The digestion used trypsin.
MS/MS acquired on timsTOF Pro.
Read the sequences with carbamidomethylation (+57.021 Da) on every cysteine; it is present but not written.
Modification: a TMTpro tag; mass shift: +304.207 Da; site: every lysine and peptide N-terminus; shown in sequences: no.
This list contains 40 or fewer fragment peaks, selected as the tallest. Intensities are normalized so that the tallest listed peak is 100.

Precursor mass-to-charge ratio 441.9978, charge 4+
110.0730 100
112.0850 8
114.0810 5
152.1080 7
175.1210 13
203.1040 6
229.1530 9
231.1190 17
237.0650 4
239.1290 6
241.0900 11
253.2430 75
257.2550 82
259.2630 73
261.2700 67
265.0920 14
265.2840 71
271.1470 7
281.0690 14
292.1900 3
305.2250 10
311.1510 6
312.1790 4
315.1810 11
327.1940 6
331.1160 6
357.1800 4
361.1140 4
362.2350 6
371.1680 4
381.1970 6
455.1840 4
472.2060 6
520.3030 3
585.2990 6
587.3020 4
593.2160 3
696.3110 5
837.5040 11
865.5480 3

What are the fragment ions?
175.1210 y1 +R
312.1790 y2 +H
472.2060 y3 +C
585.2990 y4 +L
357.1800 y5++ +Q
455.1840 y3-NH3
696.3110 y5-NH3
110.0730 imm(H)

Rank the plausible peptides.
KEGEQLCHR - firm